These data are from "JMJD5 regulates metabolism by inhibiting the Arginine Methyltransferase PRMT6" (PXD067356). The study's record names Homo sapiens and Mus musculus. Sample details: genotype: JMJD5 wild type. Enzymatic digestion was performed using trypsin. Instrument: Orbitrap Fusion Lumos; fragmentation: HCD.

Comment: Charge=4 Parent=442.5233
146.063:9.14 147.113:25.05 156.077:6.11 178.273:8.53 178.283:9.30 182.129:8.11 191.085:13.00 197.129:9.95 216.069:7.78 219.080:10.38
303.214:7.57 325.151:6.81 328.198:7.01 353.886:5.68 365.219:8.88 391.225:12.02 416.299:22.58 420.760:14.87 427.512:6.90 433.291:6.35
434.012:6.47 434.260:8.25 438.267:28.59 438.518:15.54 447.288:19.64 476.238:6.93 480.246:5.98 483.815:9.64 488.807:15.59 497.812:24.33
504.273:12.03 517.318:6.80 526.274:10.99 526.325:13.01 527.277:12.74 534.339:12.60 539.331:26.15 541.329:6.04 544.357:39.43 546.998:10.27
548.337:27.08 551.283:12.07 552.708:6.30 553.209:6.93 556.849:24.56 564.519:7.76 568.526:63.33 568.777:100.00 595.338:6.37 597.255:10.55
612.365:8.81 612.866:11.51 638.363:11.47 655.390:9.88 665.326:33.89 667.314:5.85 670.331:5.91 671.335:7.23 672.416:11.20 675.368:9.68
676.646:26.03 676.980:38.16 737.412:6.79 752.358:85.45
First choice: KRIRPLETTQQIRK
Assignment confidence: 99%
PTMs: none | Molecular formula: C76H139N27O21 | Theoretical neutral mass: 1766.0639 Da | Precursor error: +0.1 ppm | Bonds covered: 8 of 13
Fragment annotation: 147.113 is y1; 303.214 is y2; 416.299 is y3; 544.357 is y4; 672.416 is y5; 546.998 is y13(3+); 447.288 is b7(2+); 497.812 is b8(2+); 548.337 is b9(2+); 612.365 is b10(2+); 655.390 is y5-NH3; 328.198 is y5-NH3(2+); 488.807 is b8-H2O(2+); 539.331 is b9-H2O(2+); 438.267 is precursor-NH3(4+); 438.518 is precursor-NH3(4+) M+1; 612.866 is b10(2+) M+1